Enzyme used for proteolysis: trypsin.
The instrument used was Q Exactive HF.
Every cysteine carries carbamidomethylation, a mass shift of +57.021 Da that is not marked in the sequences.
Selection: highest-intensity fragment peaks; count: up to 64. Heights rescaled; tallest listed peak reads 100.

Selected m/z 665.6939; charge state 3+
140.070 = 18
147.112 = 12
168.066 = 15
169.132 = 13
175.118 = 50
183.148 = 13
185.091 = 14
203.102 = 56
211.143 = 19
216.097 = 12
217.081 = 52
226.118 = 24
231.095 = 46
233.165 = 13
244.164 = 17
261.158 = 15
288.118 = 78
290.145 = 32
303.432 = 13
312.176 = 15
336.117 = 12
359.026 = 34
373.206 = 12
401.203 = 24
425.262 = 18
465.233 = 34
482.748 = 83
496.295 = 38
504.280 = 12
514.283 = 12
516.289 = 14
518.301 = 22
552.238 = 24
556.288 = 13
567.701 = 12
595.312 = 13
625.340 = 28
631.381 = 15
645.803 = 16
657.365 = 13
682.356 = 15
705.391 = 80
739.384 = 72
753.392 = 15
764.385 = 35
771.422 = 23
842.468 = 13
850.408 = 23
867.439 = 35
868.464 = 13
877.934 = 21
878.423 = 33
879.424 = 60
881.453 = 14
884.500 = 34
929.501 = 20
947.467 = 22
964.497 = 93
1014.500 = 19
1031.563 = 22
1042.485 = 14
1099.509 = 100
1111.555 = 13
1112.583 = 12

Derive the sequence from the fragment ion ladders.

A precursor at m/z 665.6939 with charge 3+ means a neutral mass of 1994.060 Da.

y-ion ladder, read starting at the C-terminus, from H2O plus a proton (19.018):
y1 175.118: +156.100 = R
y2 312.176: +137.058 = H
y3 425.262: +113.086 = L/I
y4 496.295: +71.033 = A
y5 625.340: +129.045 = E
y6 739.384: +114.044 = N
y7 867.439: +128.055 = Q
y8 964.497: +97.058 = P
y9 1111.555: +147.058 = F
MH+ exceeds the last y ion by 883.51, corresponding to residues left unassigned

Here is the b series, read from the N-terminus and starting from a proton (1.007):
b2 217.081: +216.074 = a gap that may be D + T, or E + S (this step gives no order)
b3 288.118: +71.037 = A
b4 401.203: +113.085 = L/I
b5 514.283: +113.080 = L/I
b7 771.422: +257.139 = a gap that may be E + K, or R + T (this step gives no order)
b8 884.500: +113.078 = L/I
b9 1031.563: +147.063 = F

Combined: (216.074 Da)ALL(257.139 Da)LFPQNEALHR. These steps give only the mass of each gap. Mass does not tell L from I, so L stands for either.

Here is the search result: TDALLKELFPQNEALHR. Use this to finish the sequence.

TD accounts for the 216.074 gap (calc. 216.075).
KE accounts for the 257.139 gap (calc. 257.138).
Whole peptide: calculated 1994.059 Da, measured 1994.060.

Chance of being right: 0.99
Matched peaks:
- y1, 175.118
- y2, 312.176
- y3, 425.262
- y4, 496.295
- y5, 625.340
- y6, 739.384
- y7, 867.439
- y8, 964.497
- y8++, 482.748
- y9, 1111.555
- y9++, 556.288
- b2, 217.081
- b3, 288.118
- b4, 401.203
- b5, 514.283
- b7, 771.422
- b8, 884.500
- b9, 1031.563
- b9++, 516.289
- y7-NH3, 850.408
- y8-NH3, 947.467
- a4, 373.206
- internal PQ, 226.118
- internal LF-CO, 233.165
- internal LF, 261.158